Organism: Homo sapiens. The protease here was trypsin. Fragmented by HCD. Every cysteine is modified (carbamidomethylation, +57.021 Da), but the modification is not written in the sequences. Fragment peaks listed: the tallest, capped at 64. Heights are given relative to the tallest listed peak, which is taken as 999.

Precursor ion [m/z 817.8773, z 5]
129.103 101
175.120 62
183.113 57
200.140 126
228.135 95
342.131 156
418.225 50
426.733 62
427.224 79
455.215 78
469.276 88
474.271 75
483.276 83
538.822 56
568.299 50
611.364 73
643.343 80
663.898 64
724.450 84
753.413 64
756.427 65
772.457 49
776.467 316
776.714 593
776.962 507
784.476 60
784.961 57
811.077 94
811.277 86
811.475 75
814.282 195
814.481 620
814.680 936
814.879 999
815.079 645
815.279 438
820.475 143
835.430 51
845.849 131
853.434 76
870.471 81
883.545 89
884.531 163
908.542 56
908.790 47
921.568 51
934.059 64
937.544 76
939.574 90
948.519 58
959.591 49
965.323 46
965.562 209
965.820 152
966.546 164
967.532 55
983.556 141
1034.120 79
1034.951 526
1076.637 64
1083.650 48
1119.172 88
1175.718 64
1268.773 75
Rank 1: QVIDKGQTIPEDILGKIAVSIVKALEHLHSKLSVIHR 99%
Modifications: none; Formula: C184H314N52O52; Monoisotopic mass: 4084.3525 Da; Mass error: -0.6 ppm; Matched intensity: 64%; Taxon: Homo sapiens
Ions assigned: precursor-NH3⁵⁺ iso2 at 814.879 | precursor-NH3⁵⁺ iso1 at 814.680 | precursor-NH3⁵⁺ iso3 at 815.079 | precursor-NH3⁵⁺ at 814.481 | y28³⁺ at 1034.951 | precursor-H2O⁵⁺ at 814.282 | y15²⁺ at 884.531 | int PED at 342.131 | y14²⁺ at 820.475 | b9 at 983.556 | y23³⁺ at 845.849 | a2 at 200.140 | b2 at 228.135 | y8 at 939.574 | y24³⁺ at 883.545 | y20²⁺ at 1119.172 | y6 at 724.450 | b9-H2O²⁺ at 483.276 | b8 at 870.471 | y18²⁺ at 1034.120 | b8-NH3²⁺ at 427.224 | int IPED at 455.215 | y14-H2O²⁺ at 811.475 | y5 at 611.364 | y11²⁺ at 663.898 | y16²⁺ at 934.059 | y9 at 1076.637 | y21²⁺ at 1175.718 | y1 at 175.120 | b8-H2O²⁺ at 426.733 | y13²⁺ at 784.961 | y9²⁺ at 538.822 | y8-H2O at 921.568 | int PEDIL at 568.299 | y26³⁺ at 959.591 | y35⁵⁺ at 772.457 | y19²⁺ at 1083.650